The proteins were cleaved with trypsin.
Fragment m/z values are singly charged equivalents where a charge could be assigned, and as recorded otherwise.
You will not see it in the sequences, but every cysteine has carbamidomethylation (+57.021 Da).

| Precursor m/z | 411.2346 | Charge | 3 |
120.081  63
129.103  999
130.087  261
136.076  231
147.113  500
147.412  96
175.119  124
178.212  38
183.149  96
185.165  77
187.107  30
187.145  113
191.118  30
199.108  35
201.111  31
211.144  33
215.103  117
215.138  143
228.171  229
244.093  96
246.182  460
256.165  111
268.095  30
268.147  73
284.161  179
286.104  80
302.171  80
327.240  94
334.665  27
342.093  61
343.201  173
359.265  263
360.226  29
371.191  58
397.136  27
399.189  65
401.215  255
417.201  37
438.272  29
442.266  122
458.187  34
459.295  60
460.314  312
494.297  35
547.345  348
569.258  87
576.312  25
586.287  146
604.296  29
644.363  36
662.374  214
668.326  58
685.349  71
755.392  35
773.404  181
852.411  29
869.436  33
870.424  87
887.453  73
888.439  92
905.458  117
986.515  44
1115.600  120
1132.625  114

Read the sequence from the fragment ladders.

At charge 3+, a precursor m/z of 411.2346 gives a neutral mass of 1230.682 Da.

y series, read from the C-terminus, starting from water plus a proton (19.018):
y1 147.113: +128.095 = K
y2 246.182: +99.069 = V
y3 359.265: +113.083 = L/I
y4 460.314: +101.049 = T
y5 547.345: +87.031 = S
y6 662.374: +115.029 = D
y8 905.458: +243.084 = possibly D + Q, or E + N, or G + W (order not shown)
y10 1132.625: +227.167 = possibly K + V (order not shown)
Last y ion to MH+: 99.06 = V

The b series goes from the N-terminus, and its starting value is a proton (1.007):
b2 228.171: +227.164 = possibly K + V (order not shown)
b3 327.240: +99.069 = V
b4 442.266: +115.026 = D
b6 685.349: +243.083 = possibly D + Q, or E + N, or G + W (order not shown)
b? 986.515: +301.166 = a gap, not read here
From the last b ion to the whole peptide (MH+ - H2O): 227.16 = possibly K + V (order not shown)

The complement of y 1132.625 lies 128.10 from b 228.171: K
The complement of y 662.374 lies 128.06 from b 442.266: Q

Record: peptide VKVDQDSTLVK, matched; mass 1230.682 Da, calculated. These steps cannot tell L from I.

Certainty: 99%
Fragment assignments: 147.113 is y1, 246.182 is y2, 359.265 is y3, 460.314 is y4, 547.345 is y5, 662.374 is y6, 905.458 is y8, 1132.625 is y10, 228.171 is b2, 327.240 is b3, 442.266 is b4, 685.349 is b6, 986.515 is b9, 129.103 is y1-H2O, 130.087 is y1-NH3, 644.363 is y6-H2O, 773.404 is y7-NH3, 887.453 is y8-H2O, 888.439 is y8-NH3, 1115.600 is y10-NH3, 211.144 is b2-NH3, 668.326 is b6-NH3, 334.665 is b6-NH3++, 187.107 is internal-VD-CO, 187.145 is internal-TL-CO, 215.103 is internal-VD, 215.138 is internal-TL, 244.093 is internal-DQ, 284.161 is internal-STL-H2O, 302.171 is internal-STL, 343.201 is internal-KVD, 417.201 is internal-DSTL, 458.187 is internal-VDQD